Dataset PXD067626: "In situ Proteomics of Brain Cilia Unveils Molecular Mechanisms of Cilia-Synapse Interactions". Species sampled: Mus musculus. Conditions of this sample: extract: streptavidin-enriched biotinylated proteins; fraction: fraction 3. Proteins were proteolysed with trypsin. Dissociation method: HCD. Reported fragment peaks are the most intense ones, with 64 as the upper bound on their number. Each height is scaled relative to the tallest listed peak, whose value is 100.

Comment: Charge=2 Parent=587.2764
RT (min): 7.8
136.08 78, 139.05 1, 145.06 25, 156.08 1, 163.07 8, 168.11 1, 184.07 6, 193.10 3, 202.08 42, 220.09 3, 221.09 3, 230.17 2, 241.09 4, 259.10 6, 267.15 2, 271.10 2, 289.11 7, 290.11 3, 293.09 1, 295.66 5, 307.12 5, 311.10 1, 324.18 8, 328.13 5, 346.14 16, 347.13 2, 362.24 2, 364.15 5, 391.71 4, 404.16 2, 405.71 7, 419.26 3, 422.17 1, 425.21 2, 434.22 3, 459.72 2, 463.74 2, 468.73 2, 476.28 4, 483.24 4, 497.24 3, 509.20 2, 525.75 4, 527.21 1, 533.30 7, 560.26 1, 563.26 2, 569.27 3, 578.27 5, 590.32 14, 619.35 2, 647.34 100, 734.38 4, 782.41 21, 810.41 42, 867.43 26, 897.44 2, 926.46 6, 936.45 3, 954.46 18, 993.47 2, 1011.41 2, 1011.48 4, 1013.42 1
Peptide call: (tmtpro)-GGGGGGYGSGGS 0.99
Formula: C41[13C]7H73N13[15N]2O19
Theoretical neutral mass: 1172.5383 Da
Intensity explained: 83%
Cleavages seen: 10 of 11
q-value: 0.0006
Neutral mass: 1172.538 Da
Termini: one end was not made by the enzyme
Residues the ladder does not order: G11-S12
Peak labels:
* 136.08 = immonium Y
* 145.06 = y2-H2O
* 163.07 = y2
* 193.10 = GY-CO internal
* 202.08 = y3-H2O
* 220.09 = y3
* 221.09 = GY internal
* 259.10 = GSGG internal
* 289.11 = y4-H2O
* 307.12 = y4
* 346.14 = y5-H2O
* 362.24 = b1
* 364.15 = y5
* 419.26 = b2
* 476.28 = b3
* 509.20 = y6-H2O
* 527.21 = y6
* 533.30 = b4
* 578.27 = parent-H2O 2+
* 590.32 = b5
* 619.35 = a6
* 647.34 = b6
* 782.41 = a7
* 810.41 = b7
* 867.43 = b8
* 926.46 = a9
* 936.45 = b9-H2O
* 954.46 = b9
* 993.47 = b10-H2O
* 1011.48 = b10